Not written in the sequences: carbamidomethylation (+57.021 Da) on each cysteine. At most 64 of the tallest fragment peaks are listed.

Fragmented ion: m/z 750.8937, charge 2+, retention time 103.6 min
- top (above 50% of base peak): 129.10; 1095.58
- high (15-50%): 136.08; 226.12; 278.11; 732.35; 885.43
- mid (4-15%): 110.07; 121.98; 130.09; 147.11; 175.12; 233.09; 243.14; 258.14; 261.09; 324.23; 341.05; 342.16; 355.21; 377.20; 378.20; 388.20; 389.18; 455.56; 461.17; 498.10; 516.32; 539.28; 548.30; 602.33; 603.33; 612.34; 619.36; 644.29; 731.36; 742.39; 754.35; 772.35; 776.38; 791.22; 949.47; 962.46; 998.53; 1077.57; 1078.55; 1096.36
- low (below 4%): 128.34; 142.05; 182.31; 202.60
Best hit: YNKPLIQSSDAHK
Match probability: 50%
Also possible: YNKPLLQSSDAHK (50%)
Measured neutral mass: 1499.773 Da
Peak annotations, taking the likeliest candidate:
147.11	y(1)
355.21	y(3)
644.29	y(6)
772.35	y(7)
885.43	y(8)
998.53	y(9)
1095.58	y(10)
548.30	y(10) 2+
612.34	y(11) 2+
278.11	b(2)
129.10	y(1)-H2O
130.09	y(1)-NH3
754.35	y(7)-H2O
1077.57	y(10)-H2O
1078.55	y(10)-NH3
539.28	y(10)-H2O 2+
603.33	y(11)-H2O 2+
261.09	b(2)-NH3
388.20	b(3)-H2O
389.18	b(3)-NH3
742.39	precursor-NH3 2+
243.14	internal NK
324.23	internal PLI
110.07	H immonium
136.08	Y immonium

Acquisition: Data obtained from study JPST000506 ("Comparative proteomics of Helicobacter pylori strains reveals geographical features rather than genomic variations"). Sample conditions: organism: Helicobacter pylori. Protease used: trypsin.